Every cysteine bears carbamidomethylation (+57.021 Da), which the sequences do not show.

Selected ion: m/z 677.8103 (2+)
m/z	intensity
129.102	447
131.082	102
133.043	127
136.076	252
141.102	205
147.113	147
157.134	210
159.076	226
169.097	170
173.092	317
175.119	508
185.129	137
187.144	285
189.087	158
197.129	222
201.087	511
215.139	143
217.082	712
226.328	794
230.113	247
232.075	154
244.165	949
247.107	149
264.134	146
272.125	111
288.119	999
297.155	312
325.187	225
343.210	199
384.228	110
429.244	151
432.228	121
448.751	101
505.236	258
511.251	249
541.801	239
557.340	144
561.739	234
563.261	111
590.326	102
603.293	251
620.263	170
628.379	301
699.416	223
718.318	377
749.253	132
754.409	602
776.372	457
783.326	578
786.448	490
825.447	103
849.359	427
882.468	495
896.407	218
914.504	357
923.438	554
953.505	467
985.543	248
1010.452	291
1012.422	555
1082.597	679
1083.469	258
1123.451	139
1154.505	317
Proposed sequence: LTQYMDGNGMPK (almost certain, 99%)
Mods: none; Matched intensity: 24%; Protein: Calcium/calmodulin-dependent protein kinase type II subunit delta (Camk2d, P15791); Residues: 468-479; Protein's organism: Rattus norvegicus; Observed mass: 1353.606 Da
Peak assignments: 147.113 = y1 +K, 244.165 = y2 +P, 432.228 = y4 +GM, 603.293 = y6 +GN, 718.318 = y7 +D, 849.359 = y8 +M, 1012.422 = y9 +Y, 215.139 = b2 +LT, 129.102 = y1-H2O, 1123.451 = y10-NH3, 561.739 = y10-H2O^2, 197.129 = b2-H2O, 325.187 = b3-H2O, 187.144 = a2, 136.076 = Y immonium
Apparently also in the isolation window: SALPAQSAATLPAR (2+, m/z 677.38): 159.076 = b2, 175.119 = y1, 343.210 = y3, 557.340 = y5, 628.379 = y6, 699.416 = y7, 786.448 = y8, 914.504 = y9, 985.543 = y10, 1082.597 = y11

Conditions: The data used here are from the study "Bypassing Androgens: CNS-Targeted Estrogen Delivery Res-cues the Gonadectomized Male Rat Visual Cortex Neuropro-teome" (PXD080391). In terms of species, the sample is from Rattus norvegicus. Sample conditions: strain: Brown Norway; material: visual cortex. Proteolysis: trypsin. Acquired on Orbitrap Exploris 480.